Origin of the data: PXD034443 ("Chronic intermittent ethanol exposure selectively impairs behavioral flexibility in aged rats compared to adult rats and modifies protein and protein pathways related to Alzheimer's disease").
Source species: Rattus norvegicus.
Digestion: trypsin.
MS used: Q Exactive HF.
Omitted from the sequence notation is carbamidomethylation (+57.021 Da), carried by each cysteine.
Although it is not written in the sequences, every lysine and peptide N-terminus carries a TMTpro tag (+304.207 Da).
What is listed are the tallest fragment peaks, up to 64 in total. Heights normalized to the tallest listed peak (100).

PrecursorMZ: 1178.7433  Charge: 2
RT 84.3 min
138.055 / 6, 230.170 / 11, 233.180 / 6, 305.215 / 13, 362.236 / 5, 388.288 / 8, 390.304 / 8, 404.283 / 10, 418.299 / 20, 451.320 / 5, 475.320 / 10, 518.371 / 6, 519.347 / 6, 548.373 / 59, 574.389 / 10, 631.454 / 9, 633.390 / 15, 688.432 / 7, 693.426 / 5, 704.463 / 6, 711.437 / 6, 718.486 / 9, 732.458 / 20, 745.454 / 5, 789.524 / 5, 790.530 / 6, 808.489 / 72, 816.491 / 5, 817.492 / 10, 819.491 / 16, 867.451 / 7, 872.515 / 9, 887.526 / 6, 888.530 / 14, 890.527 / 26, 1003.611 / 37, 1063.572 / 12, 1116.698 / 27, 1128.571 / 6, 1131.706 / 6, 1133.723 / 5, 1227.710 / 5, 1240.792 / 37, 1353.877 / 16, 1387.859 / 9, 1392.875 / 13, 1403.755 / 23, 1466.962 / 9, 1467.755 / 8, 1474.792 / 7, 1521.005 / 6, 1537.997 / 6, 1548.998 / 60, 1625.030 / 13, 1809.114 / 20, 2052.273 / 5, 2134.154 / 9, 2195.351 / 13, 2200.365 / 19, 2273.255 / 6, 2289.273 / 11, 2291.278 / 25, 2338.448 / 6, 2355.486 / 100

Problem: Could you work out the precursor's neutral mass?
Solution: 2355.472 Da. Working: subtract the proton mass 1.00728 from the m/z, then multiply by 2.

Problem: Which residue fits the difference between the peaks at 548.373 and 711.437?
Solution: A difference of 163.064 is observed; it matches tyrosine (Y), residue mass 163.063.

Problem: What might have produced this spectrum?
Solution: ITNVSAIIKPYPK (almost certain)

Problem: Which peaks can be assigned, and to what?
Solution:
m/z 305.215: whole tag
m/z 390.304: a1
m/z 418.299: b1
m/z 451.320: y1
m/z 519.347: b2
m/z 548.373: y2
m/z 633.390: b3
m/z 693.426: y3-H2O
m/z 704.463: a4
m/z 711.437: y3
m/z 732.458: b4
m/z 808.489: y4
m/z 819.491: b5
m/z 872.515: b6-H2O
m/z 890.527: b6
m/z 1003.611: b7
m/z 1116.698: b8
m/z 1240.792: y5
m/z 1353.877: y6
m/z 1466.962: y7
m/z 1521.005: a9
m/z 1537.997: y8
m/z 1548.998: b9
m/z 1625.030: y9
m/z 1809.114: b11

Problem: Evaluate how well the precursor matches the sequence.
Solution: Using the theoretical m/z of 1178.7428, one obtains an error of +0.4 ppm.